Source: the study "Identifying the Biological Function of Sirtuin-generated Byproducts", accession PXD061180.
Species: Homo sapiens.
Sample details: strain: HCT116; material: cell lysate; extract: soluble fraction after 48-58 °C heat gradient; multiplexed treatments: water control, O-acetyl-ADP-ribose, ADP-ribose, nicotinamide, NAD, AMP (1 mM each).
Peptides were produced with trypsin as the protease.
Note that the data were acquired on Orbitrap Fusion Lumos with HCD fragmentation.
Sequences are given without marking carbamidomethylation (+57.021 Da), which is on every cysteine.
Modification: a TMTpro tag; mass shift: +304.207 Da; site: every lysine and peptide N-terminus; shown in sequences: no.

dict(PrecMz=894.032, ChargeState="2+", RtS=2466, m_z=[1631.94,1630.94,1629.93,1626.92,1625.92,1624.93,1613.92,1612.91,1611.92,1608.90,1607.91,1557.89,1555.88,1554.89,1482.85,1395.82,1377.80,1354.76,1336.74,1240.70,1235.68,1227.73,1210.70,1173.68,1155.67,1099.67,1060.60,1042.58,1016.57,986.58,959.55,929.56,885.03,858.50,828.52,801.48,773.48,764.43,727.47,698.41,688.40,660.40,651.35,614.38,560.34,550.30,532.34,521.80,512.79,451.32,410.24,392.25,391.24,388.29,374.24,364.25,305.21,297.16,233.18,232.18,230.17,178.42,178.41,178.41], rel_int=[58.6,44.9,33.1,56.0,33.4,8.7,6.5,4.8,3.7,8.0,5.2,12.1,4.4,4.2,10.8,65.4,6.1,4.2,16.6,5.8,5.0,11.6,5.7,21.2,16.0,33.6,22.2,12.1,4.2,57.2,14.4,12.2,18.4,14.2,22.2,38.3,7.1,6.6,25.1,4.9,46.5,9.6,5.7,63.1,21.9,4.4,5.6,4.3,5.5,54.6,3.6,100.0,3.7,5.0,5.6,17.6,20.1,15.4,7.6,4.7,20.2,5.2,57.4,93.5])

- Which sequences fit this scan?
  SPAQLGTTIYK [very high]

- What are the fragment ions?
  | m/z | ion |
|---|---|
| 297.16 | internal PAQ |
| 305.21 | whole tag |
| 364.25 | a(1) |
| 392.25 | b(1) |
| 410.24 | internal PAQL |
| 451.32 | y(1) |
| 532.34 | a(3) |
| 560.34 | b(3) |
| 614.38 | y(2) |
| 660.40 | a(4) |
| 688.40 | b(4) |
| 698.41 | y(10)^2+ |
| 727.47 | y(3) |
| 773.48 | a(5) |
| 801.48 | b(5) |
| 828.52 | y(4) |
| 858.50 | b(6) |
| 885.03 | p-H2O^2+ |
| 929.56 | y(5) |
| 959.55 | b(7) |
| 986.58 | y(6) |
| 1042.58 | b(8)-H2O |
| 1060.60 | b(8) |
| 1099.67 | y(7) |
| 1155.67 | b(9)-H2O |
| 1173.68 | b(9) |
| 1210.70 | y(8)-NH3 |
| 1227.73 | y(8) |
| 1336.74 | b(10) |
| 1377.80 | y(10)-H2O |
| 1395.82 | y(10) |

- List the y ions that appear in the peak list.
  y1, y2, y3, y4, y5, y6, y7, y8 and y10.

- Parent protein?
  Succinate--CoA ligase [ADP/GDP-forming] subunit alpha, mitochondrial (SUCLG1, P53597), residues 328 to 338.

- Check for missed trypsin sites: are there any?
  None present.